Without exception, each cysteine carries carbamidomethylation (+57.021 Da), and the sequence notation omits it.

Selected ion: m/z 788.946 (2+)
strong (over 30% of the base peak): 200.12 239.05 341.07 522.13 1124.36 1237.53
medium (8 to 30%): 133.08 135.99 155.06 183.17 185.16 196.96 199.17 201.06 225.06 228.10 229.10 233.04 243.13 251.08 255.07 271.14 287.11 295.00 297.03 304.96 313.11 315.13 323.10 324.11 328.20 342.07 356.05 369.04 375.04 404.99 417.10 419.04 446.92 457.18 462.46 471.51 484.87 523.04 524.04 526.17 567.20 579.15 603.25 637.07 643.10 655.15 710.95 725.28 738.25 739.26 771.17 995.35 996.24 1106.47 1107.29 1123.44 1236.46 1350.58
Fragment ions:
- 375.04: y3 +SRL
- 522.13: y4 +F
- 637.07: y5 +D
- 738.25: y6 +T
- 995.35: y9 +SAV
- 1123.44: y10 +Q
- 1236.46: y11 +I
- 228.10: b2 +NL
- 341.07: b3 +L
- 271.14: y2-NH3
- 1106.47: y10-NH3
- 323.10: b3-H2O
- 200.12: a2
- 313.11: a3
Best hit: NLLIQSAVTDFSRL - 99%
Modified residues: none
Calculated monoisotopic mass: 1575.8621 Da
Intensity explained: 25%
Bond coverage: 8 of 13
Measured neutral mass: 1575.877 Da
Termini: one end was not made by the enzyme

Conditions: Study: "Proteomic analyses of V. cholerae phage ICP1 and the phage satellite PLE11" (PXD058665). Species in the dataset: Vibrio cholerae O1 biovar El Tor str. N16961 and Vibrio phage ICP1_2006_E. Experimental condition: strain: ICP1_2006_Dha_E deltaCRISPR deltacas2-3; material: purified ICP1 virions; genotype: PLE-negative host; treatment: infection with ICP1_2006_Dha_E deltaCRISPR deltacas2-3 at MOI 2.5. Cleavage enzyme: trypsin. Run on Orbitrap Fusion Lumos, fragmented with HCD. MS2 resolution: low (0.5 m/z tolerance).